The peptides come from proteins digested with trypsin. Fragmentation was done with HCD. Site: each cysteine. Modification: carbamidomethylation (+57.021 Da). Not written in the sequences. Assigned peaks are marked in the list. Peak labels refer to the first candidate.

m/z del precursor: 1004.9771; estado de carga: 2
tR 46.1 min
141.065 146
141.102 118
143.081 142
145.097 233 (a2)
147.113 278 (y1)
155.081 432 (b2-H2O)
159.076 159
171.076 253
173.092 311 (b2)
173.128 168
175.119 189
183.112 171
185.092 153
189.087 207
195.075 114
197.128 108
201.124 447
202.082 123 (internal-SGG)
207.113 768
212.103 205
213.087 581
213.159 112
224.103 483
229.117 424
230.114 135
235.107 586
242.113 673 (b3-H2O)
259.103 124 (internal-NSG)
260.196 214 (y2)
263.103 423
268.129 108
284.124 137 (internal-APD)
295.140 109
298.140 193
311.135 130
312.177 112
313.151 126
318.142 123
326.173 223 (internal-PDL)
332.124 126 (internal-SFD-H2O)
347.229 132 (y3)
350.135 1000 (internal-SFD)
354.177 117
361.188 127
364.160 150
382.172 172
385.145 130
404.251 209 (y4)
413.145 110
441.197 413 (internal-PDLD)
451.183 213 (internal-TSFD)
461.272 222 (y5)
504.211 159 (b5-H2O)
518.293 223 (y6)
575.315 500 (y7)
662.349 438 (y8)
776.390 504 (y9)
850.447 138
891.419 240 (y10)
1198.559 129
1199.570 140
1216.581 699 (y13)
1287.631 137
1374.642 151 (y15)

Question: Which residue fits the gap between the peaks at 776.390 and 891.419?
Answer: A difference of 115.029 is observed; it matches aspartate (D), residue mass 115.027.

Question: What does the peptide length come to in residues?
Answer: 21 residues long.

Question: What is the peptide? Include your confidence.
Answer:
1. ATSFDLSAPDLDNSGGGGSIK (very high)

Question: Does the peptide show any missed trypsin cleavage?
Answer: None.

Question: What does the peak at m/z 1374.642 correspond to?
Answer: What appears at m/z 1374.642 is y15, namely the last 15 residues (SAPDLDNSGGGGSIK), charge 1+.

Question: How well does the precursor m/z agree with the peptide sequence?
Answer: The theoretical value, m/z 1004.9765, yields a relative error of +0.6 ppm.

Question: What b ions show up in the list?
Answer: b2.